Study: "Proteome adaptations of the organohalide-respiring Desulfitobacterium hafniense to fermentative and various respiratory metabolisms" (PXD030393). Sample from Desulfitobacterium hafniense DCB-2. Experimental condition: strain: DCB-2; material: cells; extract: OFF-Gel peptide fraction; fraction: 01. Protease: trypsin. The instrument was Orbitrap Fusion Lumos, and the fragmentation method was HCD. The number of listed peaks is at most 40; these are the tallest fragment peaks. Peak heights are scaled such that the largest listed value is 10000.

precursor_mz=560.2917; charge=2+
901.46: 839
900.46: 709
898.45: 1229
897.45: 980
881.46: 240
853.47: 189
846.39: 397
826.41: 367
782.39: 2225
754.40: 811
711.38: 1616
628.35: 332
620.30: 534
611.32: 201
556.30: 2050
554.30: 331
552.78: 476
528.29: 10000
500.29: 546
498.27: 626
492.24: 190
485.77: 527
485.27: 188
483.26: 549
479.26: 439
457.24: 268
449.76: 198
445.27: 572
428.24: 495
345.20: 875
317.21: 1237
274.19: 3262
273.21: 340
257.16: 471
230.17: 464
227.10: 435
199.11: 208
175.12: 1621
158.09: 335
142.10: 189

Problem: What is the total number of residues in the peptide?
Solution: It contains 7 residues.

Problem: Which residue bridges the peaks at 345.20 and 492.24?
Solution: The spacing of 147.04 matches methionine (M) with oxidation, whose residue mass is 147.04.

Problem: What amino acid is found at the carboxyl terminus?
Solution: Arginine (R)

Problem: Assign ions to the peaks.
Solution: 175.12 [y1], 274.19 [y2], 500.29 [y4], 628.35 [y5], 345.20 [b1], 492.24 [b2], 620.30 [b3], 846.39 [b5], 158.09 [y1-NH3], 257.16 [y2-NH3], 483.26 [y4-NH3], 611.32 [y5-NH3], 711.38 [y6-CH4SO], 428.24 [b2-CH4SO], 556.30 [b3-CH4SO], 782.39 [b5-CH4SO], 881.46 [b6-CH4SO], 317.21 [a1], 528.29 [p-CH4SO^2], 230.17 [intact tag]

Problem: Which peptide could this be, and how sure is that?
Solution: [+229.1629]-DM[+15.9949]QPEVR
Confidence in the match: secure

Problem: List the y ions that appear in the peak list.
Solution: y1, y2, y4 and y5.

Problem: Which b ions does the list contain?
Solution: b1, b2, b3 and b5.

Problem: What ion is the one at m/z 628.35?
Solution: m/z 628.35: y5, the last 5 residues (QPEVR), charge 1+.

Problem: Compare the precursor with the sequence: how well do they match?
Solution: Computed m/z 560.2869, giving +8.5 ppm error.